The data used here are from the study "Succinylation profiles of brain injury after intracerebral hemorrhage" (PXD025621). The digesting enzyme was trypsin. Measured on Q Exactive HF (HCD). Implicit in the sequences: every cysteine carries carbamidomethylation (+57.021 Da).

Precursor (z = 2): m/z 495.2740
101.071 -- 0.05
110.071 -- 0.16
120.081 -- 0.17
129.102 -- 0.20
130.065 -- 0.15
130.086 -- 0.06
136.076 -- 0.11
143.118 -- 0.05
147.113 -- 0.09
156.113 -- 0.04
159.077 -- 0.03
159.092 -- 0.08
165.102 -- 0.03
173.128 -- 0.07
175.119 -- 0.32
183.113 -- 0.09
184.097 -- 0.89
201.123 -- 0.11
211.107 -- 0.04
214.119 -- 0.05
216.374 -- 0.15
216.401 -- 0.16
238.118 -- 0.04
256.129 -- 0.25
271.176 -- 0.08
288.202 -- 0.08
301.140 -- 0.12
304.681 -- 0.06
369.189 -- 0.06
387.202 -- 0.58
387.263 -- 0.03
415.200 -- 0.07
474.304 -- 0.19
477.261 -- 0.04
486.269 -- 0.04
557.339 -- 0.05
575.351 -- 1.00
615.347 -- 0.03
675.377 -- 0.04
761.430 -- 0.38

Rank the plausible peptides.
- K[+100.0160]WTSVIR | very strong, 99%

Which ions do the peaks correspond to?
imm(W) at 159.09; y1 at 175.12; a1 at 201.12; y2-NH3 at 271.18; y2 at 288.20; a2 at 387.20; b2 at 415.20; y4 at 474.30; precursor-H2O(2+) at 486.27; y5-H2O at 557.34; y5 at 575.35; y6 at 761.43

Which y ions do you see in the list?
y1, y2, y4, y5 and y6.

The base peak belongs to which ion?
The ion y5 gives the peak at m/z 575.351; it corresponds to the last 5 residues (TSVIR), charge 1+.